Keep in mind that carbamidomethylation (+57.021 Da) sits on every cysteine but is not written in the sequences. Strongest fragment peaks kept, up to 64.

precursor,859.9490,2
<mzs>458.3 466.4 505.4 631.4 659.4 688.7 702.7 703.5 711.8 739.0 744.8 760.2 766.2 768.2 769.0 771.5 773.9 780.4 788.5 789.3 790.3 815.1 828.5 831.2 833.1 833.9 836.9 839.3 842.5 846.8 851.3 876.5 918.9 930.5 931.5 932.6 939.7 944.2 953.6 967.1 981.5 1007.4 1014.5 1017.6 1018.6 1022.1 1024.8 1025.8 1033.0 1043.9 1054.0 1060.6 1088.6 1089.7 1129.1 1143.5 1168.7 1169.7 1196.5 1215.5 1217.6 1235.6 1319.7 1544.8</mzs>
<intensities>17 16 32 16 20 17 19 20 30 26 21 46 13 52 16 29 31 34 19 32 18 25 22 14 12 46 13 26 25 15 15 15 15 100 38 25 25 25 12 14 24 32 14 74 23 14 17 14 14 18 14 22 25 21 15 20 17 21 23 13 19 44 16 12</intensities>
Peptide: ALLSVM(+15.99)ASPQSLCGLR
Confidence: very strong, 99%
Modifications: oxidation on M6 | Molecular formula: C72H127N21O23S2 | Theoretical neutral mass: 1717.8855 Da | Matched intensity: 36% | Bonds covered: 9 of 15 | Measured neutral mass: 1717.883 Da | Order not shown by the fragments: A1-L2, S4-V5, P9-Q10, S11-L12, C13-L15
Assigned peaks: 466.4 b(5)-H2O; 505.4 y(4); 631.4 b(6); 711.8 y(13)²⁺; 768.2 y(14)²⁺; 771.5 b(8)-H2O; 930.5 y(8); 931.5 y(8) iso1; 1014.5 b(10); 1017.6 y(9); 1018.6 y(9) iso1; 1088.6 y(10); 1089.7 y(10) iso1; 1217.6 y(11)-H2O; 1235.6 y(11); 1544.8 b(15)

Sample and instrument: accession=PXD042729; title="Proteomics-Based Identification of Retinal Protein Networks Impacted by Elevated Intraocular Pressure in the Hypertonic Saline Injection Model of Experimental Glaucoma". This sample is of Rattus norvegicus origin. Sample details: strain: Brown Norway; material: retina; health: ocular hypertension; treatment: hypertonic saline episcleral vein injection; time: 3 weeks after ocular hypertension. Enzymatic digestion was performed using trypsin. MS used: LTQ Orbitrap Velos. Fragment masses are of low resolution, good to about 0.5 m/z.